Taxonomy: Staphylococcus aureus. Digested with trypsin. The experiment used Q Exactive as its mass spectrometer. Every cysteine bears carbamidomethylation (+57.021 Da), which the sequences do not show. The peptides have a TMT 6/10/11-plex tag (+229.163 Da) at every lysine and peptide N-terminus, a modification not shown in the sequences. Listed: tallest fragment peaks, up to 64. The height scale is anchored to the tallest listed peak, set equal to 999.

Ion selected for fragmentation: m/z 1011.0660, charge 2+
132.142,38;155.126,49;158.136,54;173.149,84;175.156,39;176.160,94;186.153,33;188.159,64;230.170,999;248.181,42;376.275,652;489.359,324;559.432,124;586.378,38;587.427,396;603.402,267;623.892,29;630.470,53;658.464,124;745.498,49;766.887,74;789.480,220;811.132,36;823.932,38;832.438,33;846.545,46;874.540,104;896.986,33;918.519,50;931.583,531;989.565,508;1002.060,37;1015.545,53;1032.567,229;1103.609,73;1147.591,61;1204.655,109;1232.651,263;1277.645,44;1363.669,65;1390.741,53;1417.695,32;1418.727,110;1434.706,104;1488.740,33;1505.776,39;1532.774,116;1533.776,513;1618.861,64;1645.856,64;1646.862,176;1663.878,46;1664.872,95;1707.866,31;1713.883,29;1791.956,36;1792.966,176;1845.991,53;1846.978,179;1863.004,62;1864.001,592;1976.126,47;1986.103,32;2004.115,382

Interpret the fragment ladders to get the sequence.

The uncharged mass of the precursor at m/z 1011.0660 (2+) is 2020.117 Da.

y-ion series, C-terminus onward, starting at 19.018 (water plus a proton):
y1 376.275: +357.257 = K(+229.16)
y2 489.359: +113.084 = L/I
y3 603.402: +114.043 = N
y4 789.480: +186.078 = W
y5 918.519: +129.039 = E
y6 1032.567: +114.048 = N
y7 1147.591: +115.024 = D
y9 1363.669: +216.078 = a gap that fits D + T, or E + S (order open)
y10 1434.706: +71.037 = A
How far from the last y ion to MH+? 586.42 = K(+229.16) with the terminal +229.16

From the N-terminus, the b series, with one proton (1.007) as its origin:
b1 587.427: +586.420 = K(+229.16) with the terminal +229.16
b2 658.464: +71.037 = A
b3 745.498: +87.034 = S
b4 874.540: +129.042 = E
b5 989.565: +115.025 = D
b6 1103.609: +114.044 = N
b7 1232.651: +129.042 = E
b8 1418.727: +186.076 = W
b9 1532.774: +114.047 = N
b10 1645.856: +113.082 = L/I
Step from the final b ion to the whole peptide (MH+ - H2O): 357.26 = K(+229.16)

matched_peptide = KASEDNEWNLK; calculated_mass = 2020.120 Da. Note that the steps do not separate L from I.

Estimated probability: 99%
Peaks accounted for:
376.275 → y1
489.359 → y2
603.402 → y3
789.480 → y4
918.519 → y5
1032.567 → y6
1147.591 → y7
1363.669 → y9
1434.706 → y10
587.427 → b1
658.464 → b2
745.498 → b3
874.540 → b4
989.565 → b5
1103.609 → b6
1232.651 → b7
1418.727 → b8
1532.774 → b9
766.887 → b9++
1645.856 → b10
586.378 → y3-NH3
1015.545 → y6-NH3
559.432 → a1
630.470 → a2
846.545 → a4
1204.655 → a7
1390.741 → a8
1002.060 → precursor-H2O++
230.170 → intact tag